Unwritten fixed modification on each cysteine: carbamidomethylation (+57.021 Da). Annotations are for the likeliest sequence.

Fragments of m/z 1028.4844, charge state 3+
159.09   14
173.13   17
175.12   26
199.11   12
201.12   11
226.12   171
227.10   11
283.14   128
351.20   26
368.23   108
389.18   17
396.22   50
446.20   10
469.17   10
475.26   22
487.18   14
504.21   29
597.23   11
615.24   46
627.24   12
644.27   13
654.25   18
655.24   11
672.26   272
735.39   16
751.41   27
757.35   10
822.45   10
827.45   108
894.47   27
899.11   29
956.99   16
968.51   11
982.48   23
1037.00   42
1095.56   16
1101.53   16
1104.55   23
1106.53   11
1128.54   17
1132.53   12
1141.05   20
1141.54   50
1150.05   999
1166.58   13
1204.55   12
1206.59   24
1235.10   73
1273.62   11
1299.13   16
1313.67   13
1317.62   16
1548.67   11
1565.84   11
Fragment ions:
- 175.12: y1
- 475.26: y4
- 751.41: y6
- 822.45: y7
- 982.48: y8
- 1095.56: y9
- 1313.67: y11
- 735.39: y12^2+
- 827.45: y14^2+
- 956.99: y17^2+
- 1037.00: y18^2+
- 1101.53: y19^2+
- 1150.05: y20^2+
- 1206.59: y21^2+
- 1235.10: y22^2+
- 1299.13: y23^2+
- 487.18: b4
- 615.24: b5
- 672.26: b6
- 1141.05: y20-18^2+
- 1141.54: y20-17^2+
- 469.17: b4-18
- 597.23: b5-18
- 654.25: b6-18
- 655.24: b6-17
- 644.27: a6
- 199.11: int(PE-28)
- 226.12: int(PQ)
- 227.10: int(PE)
- 283.14: int(PQG)
- 389.18: int(YPQ)
- 396.22: int(PQGI)
- 446.20: int(YPQG)
- 504.21: int(DYPQ)
Matches: {"[Gln->pyro-Glu]-QDYPQGIPECGSDALRFALCAYITQAR": "99%"}
Chemical formula: C134H203N37O43S2 | Calculated mass: 3082.4277 Da | Explained intensity: 85% | Bond coverage: 16 of 26 | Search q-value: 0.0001 | Neutral mass: 3082.431 Da

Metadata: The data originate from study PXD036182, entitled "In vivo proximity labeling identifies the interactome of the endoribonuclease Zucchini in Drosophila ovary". The sample analysed here came from Drosophila melanogaster. The peptides come from proteins digested with trypsin. Setup: Orbitrap Eclipse, HCD.